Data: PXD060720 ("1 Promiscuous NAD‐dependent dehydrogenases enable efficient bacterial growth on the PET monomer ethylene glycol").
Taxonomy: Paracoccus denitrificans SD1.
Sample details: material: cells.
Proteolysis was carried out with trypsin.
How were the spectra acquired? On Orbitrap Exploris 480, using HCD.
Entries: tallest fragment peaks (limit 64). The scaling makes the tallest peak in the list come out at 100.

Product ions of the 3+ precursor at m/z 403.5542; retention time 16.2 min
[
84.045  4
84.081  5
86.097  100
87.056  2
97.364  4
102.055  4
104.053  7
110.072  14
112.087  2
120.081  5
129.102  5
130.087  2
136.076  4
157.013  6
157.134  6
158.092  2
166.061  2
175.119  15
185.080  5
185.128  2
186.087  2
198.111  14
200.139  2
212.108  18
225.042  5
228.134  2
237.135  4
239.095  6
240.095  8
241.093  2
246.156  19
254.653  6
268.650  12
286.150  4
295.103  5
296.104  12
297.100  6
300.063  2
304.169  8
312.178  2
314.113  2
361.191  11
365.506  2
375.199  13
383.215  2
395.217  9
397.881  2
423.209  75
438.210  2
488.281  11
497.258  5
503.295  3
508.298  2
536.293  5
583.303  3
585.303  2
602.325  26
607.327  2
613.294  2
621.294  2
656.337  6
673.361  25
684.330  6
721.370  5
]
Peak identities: 175.119 [y1 +R] | 246.156 [y2 +A] | 375.199 [y3 +E] | 488.281 [y4 +I] | 602.325 [y5 +N] | 673.361 [y6 +A] | 286.150 [b2 +RE] | 423.209 [b3 +H] | 212.108 [b3 2+] | 536.293 [b4 +I] | 268.650 [b4 2+] | 607.327 [b5 +A] | 304.169 [b5 2+] | 721.370 [b6 +N] | 361.191 [b6 2+] | 158.092 [y1-NH3] | 585.303 [y5-NH3] | 656.337 [y6-NH3] | 395.217 [a3] | 508.298 [a4] | 397.881 [p-NH3 3+] | 157.134 [internal-IA-CO] | 185.128 [internal-IA] | 186.087 [internal-AN] | 200.139 [internal-NI-CO] | 228.134 [internal-NI] | 84.045 [immonium E-H2O] | 86.097 [immonium L/I] | 87.056 [immonium N] | 102.055 [immonium E] | 110.072 [immonium H] | 112.087 [immonium R-NH3]
Candidates:
- REHIANIEAR (99%)
Modifications: none | Chemical formula: C50H85N19O16 | Calculated mass: 1207.6422 Da | Precursor mass error: -1.2 ppm | Intensity explained: 74% | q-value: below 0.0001 | Measured neutral mass: 1207.641 Da